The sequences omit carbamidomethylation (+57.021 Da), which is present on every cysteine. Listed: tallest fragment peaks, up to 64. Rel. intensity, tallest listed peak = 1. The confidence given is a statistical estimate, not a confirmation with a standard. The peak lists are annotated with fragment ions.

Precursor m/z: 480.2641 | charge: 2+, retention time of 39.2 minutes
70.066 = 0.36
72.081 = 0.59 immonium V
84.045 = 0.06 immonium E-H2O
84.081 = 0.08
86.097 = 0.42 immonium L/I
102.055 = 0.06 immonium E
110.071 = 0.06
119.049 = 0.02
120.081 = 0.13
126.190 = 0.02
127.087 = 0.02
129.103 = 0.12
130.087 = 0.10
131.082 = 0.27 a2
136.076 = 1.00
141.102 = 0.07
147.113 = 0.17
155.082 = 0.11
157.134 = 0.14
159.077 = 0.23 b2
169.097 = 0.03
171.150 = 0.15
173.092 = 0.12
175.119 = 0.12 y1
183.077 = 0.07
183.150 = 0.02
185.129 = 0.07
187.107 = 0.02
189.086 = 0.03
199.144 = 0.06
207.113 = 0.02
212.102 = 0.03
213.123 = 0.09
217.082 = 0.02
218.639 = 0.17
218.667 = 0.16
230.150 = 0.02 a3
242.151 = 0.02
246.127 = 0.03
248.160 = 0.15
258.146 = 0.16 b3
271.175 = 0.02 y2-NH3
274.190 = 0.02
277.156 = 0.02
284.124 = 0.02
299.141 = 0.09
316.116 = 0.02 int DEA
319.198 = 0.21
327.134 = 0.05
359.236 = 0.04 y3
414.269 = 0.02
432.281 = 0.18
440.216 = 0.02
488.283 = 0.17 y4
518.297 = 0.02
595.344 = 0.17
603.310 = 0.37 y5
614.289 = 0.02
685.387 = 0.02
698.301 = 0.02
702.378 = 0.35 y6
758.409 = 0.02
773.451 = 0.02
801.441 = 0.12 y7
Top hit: SAVVDEAIR
How sure: firm
Other possibilities: none close
Formula: C40H70N12O15 | Calculated mass: 958.5084 Da | Share of listed intensity explained: 40% | Backbone bonds with an ion: 6 of 8 | Neutral mass: 958.514 Da | Order not shown by the fragments: S1-A2, A7-I8
Probable second peptide in the scan: EAYYIATK [z=2] - y1 147.11, y2 248.16, y3 319.20, y4 432.28, y5 595.34, y6 758.41

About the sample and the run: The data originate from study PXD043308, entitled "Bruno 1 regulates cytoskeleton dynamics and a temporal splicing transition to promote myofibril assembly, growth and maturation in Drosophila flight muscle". Biological source: Drosophila melanogaster. Peptides were produced with trypsin as the protease. These are HCD spectra acquired on Q Exactive HF.